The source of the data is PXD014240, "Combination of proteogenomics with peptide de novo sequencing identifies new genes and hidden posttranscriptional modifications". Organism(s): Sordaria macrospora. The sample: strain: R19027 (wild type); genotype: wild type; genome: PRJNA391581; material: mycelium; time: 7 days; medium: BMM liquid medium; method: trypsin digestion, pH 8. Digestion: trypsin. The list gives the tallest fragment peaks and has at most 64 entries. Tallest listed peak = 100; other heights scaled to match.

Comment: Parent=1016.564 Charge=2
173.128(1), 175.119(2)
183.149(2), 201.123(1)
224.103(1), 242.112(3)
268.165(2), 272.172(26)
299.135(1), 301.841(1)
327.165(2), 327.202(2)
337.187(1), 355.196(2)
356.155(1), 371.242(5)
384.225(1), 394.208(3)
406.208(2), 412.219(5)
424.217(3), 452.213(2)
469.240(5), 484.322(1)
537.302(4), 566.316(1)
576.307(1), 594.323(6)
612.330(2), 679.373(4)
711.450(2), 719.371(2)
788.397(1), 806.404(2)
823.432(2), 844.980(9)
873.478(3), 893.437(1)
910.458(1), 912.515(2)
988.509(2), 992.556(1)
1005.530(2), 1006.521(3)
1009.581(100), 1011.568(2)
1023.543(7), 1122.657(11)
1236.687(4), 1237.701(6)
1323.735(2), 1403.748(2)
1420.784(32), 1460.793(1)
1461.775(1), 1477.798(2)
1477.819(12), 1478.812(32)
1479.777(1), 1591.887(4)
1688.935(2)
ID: SLSGPLGPSNIPSNGGLLVPR
Certainty: 99%
Could also be: none found
Modified residues: none
Chemical formula: C89H150N26O28
Intensity explained: 72%
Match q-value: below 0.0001
Protein match: Amidohydrolase-related domain-containing protein (SMACR_05765, A0A8S8ZPP5)
Residues the ladder does not order: S1-L2, S3-L6, S13-N14, G15-L17
What each peak is: 173.128 = a2, 175.119 = y1, 201.123 = b2, 224.103 = int(SGP-H2O), 242.112 = int(SGP), 268.165 = int(GPL), 272.172 = y2, 299.135 = int(PSN), 327.165 = b4-H2O, 355.196 = int(LSGP), 356.155 = int(GPSN), 371.242 = y3, 412.219 = int(PSNI), 424.217 = b5-H2O, 484.322 = y4, 537.302 = b6-H2O, 594.323 = b7-H2O, 612.330 = b7, 711.450 = y7, 893.437 = b10-NH3, 910.458 = b10, 912.515 = y9, 992.556 = y10-NH3, 1005.530 = b11-H2O, 1006.521 = b11-NH3, 1009.581 = y10, 1023.543 = b11, 1122.657 = y11, 1236.687 = y12, 1323.735 = y13, 1403.748 = y14-NH3, 1420.784 = y14, 1460.793 = y15-NH3, 1477.819 = y15